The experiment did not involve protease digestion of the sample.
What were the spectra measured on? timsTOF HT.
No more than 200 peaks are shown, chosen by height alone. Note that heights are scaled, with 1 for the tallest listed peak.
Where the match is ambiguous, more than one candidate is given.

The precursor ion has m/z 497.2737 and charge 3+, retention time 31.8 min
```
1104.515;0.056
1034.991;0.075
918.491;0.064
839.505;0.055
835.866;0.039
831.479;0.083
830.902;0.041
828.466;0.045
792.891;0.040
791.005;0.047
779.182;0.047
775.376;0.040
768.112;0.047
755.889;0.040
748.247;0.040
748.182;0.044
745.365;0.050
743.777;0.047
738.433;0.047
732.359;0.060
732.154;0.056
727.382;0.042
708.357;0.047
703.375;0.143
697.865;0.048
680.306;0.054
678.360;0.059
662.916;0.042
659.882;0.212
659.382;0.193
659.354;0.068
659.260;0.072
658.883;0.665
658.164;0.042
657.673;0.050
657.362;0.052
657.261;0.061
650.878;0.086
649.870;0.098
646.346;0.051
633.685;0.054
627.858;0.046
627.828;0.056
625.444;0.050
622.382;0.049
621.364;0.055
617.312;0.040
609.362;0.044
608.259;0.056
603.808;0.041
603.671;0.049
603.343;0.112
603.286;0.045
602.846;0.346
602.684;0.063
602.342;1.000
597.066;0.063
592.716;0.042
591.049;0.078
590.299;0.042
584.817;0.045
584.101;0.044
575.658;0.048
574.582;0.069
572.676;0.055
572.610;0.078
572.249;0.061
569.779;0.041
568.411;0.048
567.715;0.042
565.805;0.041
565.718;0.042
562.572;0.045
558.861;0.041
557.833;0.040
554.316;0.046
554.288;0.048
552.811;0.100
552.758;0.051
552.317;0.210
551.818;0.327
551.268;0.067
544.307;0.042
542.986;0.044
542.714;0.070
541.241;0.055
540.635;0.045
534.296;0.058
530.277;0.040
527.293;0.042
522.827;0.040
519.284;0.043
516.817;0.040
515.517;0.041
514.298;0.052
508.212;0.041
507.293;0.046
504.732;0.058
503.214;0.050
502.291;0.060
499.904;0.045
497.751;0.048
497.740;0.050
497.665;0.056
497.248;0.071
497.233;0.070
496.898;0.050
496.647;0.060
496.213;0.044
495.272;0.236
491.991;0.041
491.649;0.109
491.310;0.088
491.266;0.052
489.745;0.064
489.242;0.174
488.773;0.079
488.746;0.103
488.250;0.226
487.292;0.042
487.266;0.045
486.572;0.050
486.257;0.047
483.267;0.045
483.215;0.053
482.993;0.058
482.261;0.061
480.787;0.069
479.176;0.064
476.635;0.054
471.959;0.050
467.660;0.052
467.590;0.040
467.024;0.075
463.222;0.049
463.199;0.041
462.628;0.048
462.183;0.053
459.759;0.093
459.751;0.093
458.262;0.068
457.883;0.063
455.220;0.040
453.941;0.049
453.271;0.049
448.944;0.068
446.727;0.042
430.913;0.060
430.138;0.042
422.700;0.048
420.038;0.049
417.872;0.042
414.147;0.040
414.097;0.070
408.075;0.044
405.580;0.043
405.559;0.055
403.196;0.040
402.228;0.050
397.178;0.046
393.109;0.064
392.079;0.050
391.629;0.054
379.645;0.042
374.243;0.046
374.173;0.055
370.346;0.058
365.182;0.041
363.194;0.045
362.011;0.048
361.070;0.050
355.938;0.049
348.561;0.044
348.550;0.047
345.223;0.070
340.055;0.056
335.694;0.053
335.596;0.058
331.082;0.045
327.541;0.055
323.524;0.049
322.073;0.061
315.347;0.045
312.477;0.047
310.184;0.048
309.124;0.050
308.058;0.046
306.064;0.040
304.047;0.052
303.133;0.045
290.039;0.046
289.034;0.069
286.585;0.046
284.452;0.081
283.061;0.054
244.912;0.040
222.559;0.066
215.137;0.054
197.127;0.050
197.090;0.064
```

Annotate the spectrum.
y5	590.299
y6 +L	703.375
y7 +K	831.479
y8 +S	918.491
y8++	459.751
y9++ +A	495.272
y10++ +L	551.818
y11++ +T	602.342
y12++ +L	658.883
b6	659.354
y12-H2O++	649.870
precursor-H2O+++	491.266
y10++ 13C	552.317
y11++ 13C	602.846
y11++ 13C2	603.343
y12++ 13C	659.382
y12++ 13C2	659.882

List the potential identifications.
- [Acetyl]-MLTLASKLKRDDG | secure